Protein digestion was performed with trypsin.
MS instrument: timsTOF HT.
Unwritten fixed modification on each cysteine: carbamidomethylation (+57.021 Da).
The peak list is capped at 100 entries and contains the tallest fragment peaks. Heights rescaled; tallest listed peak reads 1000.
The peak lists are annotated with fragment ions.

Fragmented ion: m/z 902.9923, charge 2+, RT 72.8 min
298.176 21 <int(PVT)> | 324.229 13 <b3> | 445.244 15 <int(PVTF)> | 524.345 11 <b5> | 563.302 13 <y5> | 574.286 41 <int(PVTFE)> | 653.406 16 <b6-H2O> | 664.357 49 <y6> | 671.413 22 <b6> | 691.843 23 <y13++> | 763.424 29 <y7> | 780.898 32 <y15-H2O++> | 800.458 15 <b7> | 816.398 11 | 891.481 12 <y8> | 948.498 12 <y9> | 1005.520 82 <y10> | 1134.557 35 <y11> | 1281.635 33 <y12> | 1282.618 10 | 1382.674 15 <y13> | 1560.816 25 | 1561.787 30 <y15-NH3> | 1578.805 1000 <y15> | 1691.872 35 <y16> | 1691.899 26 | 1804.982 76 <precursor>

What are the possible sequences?
1) LLPVTFEGGQVTSTDLK, near certain

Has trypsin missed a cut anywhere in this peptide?
None.